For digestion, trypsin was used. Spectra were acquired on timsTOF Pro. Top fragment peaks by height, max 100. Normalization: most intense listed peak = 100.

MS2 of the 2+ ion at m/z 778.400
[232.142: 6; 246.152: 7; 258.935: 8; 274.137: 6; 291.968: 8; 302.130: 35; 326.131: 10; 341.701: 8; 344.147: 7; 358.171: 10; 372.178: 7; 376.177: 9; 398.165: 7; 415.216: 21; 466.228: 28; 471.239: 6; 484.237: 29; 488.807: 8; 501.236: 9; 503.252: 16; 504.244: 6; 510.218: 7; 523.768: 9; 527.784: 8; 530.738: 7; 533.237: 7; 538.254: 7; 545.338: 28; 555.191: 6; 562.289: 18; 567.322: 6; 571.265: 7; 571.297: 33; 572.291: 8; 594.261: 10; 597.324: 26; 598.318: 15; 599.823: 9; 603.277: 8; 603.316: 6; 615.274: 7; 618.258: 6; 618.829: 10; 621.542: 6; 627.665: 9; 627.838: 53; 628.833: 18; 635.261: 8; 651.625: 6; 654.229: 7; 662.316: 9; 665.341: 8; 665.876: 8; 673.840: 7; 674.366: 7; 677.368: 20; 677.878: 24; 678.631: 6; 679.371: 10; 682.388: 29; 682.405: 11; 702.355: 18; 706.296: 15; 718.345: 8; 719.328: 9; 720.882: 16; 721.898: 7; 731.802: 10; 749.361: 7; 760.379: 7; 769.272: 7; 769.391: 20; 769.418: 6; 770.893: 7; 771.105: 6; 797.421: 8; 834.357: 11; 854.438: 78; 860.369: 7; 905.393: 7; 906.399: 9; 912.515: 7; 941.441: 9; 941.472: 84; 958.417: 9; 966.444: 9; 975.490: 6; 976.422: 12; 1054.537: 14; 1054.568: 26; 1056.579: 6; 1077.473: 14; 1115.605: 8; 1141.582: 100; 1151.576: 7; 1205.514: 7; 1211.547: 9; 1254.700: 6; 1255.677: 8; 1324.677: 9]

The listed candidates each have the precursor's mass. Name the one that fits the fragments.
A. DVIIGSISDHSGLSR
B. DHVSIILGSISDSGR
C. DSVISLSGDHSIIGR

Answer: C (DSVISLSGDHSIIGR).

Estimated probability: 99%
Explained peaks:
- y11, 1141.58
- y9, 941.47
- y8, 854.44
- y12++, 627.84
- b3, 302.13
- y11++, 571.30
- b5-H2O, 484.24
- y5, 545.34
- b6-H2O, 597.32
- y10, 1054.57
- b4, 415.22
- y13++, 677.37
- precursor-H2O++, 769.39
- y11-H2O++, 562.29
- b7, 702.36
- y14++, 720.88
- y6, 682.41
- y12-H2O++, 618.83
- b13, 1324.68
- y7, 797.42
- y10++, 527.78
- a7, 674.37
- y9++, 471.24
- y2, 232.14
- a3, 274.14
- y12, 1254.70